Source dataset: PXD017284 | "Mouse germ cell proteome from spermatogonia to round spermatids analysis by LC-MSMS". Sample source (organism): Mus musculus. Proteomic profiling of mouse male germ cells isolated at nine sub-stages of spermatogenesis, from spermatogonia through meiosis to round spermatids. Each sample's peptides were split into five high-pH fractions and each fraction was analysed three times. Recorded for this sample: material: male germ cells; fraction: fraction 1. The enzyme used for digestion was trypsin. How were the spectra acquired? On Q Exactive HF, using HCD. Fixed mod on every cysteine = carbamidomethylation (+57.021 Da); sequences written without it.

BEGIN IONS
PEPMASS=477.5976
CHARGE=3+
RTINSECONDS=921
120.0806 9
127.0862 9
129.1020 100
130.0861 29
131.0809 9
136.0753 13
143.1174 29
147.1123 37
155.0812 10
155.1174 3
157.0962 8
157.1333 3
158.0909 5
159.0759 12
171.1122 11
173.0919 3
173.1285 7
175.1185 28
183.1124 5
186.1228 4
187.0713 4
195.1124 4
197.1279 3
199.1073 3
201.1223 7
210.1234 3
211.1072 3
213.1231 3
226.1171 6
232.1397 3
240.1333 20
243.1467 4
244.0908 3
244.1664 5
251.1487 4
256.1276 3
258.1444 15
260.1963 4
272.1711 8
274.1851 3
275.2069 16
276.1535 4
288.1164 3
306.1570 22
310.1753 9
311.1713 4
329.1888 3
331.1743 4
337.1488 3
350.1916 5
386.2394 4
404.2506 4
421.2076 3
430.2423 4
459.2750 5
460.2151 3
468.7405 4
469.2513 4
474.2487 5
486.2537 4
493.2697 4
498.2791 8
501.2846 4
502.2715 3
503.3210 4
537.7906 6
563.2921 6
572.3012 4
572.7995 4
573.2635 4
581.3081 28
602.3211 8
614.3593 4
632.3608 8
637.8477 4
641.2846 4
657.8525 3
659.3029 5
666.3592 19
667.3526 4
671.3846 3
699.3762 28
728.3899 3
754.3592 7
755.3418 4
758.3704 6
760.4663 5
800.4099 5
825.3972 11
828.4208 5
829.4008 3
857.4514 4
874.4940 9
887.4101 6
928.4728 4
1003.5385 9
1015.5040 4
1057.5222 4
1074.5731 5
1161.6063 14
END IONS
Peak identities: [(147.1123, "y1"), (275.2069, "y2"), (404.2506, "y3"), (503.3210, "y4"), (632.3608, "y5"), (874.4940, "y7"), (1003.5385, "y8"), (502.2715, "y8(2+)"), (1074.5731, "y9"), (537.7906, "y9(2+)"), (1161.6063, "y10"), (581.3081, "y10(2+)"), (637.8477, "y11(2+)"), (666.3592, "y12(2+)"), (157.0962, "b2"), (928.4728, "b9"), (130.0861, "y1-17"), (386.2394, "y3-18"), (493.2697, "y8-18(2+)"), (572.3012, "y10-18(2+)"), (572.7995, "y10-17(2+)"), (657.8525, "y12-17(2+)"), (129.1020, "a2"), (131.0809, "int. SA-28"), (143.1174, "int. GI-28"), (159.0759, "int. SA"), (171.1122, "int. GI"), (173.1285, "int. IS-28"), (183.1124, "int. IS-18"), (201.1223, "int. IS"), (240.1333, "int. KE-18"), (243.1467, "int. NK"), (244.0908, "int. EN"), (258.1444, "int. KE"), (288.1164, "int. SAE"), (486.2537, "int. KEVE")]
ID: VGISAENKEVEKK - 0.99
Mass error: -4.7 ppm
Explained intensity: 55%
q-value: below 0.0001
Observed mass: 1429.771 Da
Order not shown by the fragments: N7-K8